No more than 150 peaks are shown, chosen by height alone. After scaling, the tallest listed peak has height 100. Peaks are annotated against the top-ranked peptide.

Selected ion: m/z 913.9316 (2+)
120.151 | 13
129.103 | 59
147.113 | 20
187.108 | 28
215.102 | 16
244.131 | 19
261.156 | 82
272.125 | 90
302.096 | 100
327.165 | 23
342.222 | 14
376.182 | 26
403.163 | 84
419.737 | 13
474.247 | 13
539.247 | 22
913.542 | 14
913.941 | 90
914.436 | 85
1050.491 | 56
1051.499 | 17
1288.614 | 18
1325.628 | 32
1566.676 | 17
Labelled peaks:
m/z 129.10: y1-H2O
m/z 147.11: y1
m/z 187.11: a2
m/z 215.10: b2
m/z 244.13: a3
m/z 261.16: y2
m/z 272.13: b3
m/z 376.18: y3
m/z 403.16: b4
m/z 539.25: y4
m/z 1050.49: y8
m/z 1051.50: y8 isotope
m/z 1288.61: b11
m/z 1325.63: y10
Proposed sequence: DVGMVFQHFNLYDNK
Probability: 99%
Chemical formula: C83H119N21O24S | Precursor error: +1.6 ppm | Explained intensity: 60% | Organism: Liquorilactobacillus hordei | Measured neutral mass: 1825.849 Da | Order not shown by the fragments: D1-V2, F6-Q7, H8-L11

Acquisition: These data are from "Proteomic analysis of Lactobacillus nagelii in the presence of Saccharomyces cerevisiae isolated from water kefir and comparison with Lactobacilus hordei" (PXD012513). The sample: organism: Liquorilactobacillus hordei; strain: TMW 1.1822; material: whole culture cells; treatment: none (single culture); time: 10 hour; medium: water kefir medium. Proteins were digested with trypsin. Fragment spectra were generated by HCD and measured on Q Exactive HF.